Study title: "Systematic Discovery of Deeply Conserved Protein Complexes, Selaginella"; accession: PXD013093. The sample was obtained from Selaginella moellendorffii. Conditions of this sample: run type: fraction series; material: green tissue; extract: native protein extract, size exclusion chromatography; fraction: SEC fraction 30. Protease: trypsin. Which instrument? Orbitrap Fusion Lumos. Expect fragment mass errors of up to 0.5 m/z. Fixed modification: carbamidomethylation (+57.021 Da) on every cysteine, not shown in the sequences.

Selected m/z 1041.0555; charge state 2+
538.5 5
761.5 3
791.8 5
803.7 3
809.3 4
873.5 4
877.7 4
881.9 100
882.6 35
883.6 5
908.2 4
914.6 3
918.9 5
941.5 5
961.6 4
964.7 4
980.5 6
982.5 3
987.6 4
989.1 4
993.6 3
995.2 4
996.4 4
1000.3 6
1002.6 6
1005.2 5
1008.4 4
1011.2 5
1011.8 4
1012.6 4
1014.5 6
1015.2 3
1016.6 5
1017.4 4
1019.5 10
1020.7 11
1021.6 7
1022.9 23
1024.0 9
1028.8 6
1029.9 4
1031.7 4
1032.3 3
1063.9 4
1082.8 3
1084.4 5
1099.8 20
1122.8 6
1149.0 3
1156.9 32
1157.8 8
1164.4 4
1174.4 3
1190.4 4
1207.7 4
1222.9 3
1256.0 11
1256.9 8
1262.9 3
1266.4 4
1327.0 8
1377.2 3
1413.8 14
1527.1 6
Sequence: QVDIVISAVGPAQIHDQYK
Certainty: good, 90%
Other possibilities: none found
Molecular formula: C93H149N25O29
Precursor error: +0.5 ppm
Bond coverage: 8 of 18
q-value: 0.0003
Protein's organism: Selaginella moellendorffii
Observed mass: 2080.096 Da
Residues the ladder does not order: Q1-V5, A12-Q13, I14-K19
Marked peaks: 1156.9 y10; 1099.8 y9; 1413.8 y13; 1256.0 y11; 1157.8 y10 13C; 1327.0 y12; 1256.9 y11 13C; 1527.1 y14; 1002.6 y8; 538.5 b5-NH3; 964.7 b10-H2O; 1082.8 y9-NH3; 803.7 y6